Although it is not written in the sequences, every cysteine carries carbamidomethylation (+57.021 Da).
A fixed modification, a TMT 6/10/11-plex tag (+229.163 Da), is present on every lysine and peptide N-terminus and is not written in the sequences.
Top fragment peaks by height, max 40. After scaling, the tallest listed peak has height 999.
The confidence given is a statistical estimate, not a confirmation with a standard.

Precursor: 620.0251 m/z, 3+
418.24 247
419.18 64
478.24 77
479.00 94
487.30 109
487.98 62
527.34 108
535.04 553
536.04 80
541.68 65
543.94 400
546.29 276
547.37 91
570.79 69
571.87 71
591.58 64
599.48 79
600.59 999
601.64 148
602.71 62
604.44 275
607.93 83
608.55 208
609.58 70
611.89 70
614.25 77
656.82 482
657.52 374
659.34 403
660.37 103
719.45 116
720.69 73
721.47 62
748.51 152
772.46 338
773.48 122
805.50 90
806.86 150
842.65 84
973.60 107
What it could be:
1) QATLTQTLLIQN(deam)GAR	0.80
Observed mass: 1857.053 Da
Fragment matches: 418.24 [y4], 419.18 [y4 isotope], 487.30 [b7++], 535.04 [b8-H2O++], 543.94 [b8++], 546.29 [y5], 547.37 [y5 isotope], 591.58 [b9-H2O++], 599.48 [y11-H2O++], 600.59 [b9++], 608.55 [y11++], 656.82 [b10++], 659.34 [y6], 660.37 [y6 isotope], 772.46 [y7], 773.48 [y7 isotope], 806.86 [b13++], 842.65 [b14++], 973.60 [b7]

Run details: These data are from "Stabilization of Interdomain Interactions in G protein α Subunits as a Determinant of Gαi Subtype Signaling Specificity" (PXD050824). The sample was sourced from Homo sapiens. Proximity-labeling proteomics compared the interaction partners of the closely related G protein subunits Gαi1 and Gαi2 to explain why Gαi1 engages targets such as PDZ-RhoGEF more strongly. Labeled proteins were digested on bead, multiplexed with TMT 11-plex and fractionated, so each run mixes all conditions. The peptides come from proteins digested with trypsin. Instrument used: Orbitrap Fusion. Fragmentation used: CID. Fragments were measured at unit resolution, so match them within 0.5 m/z.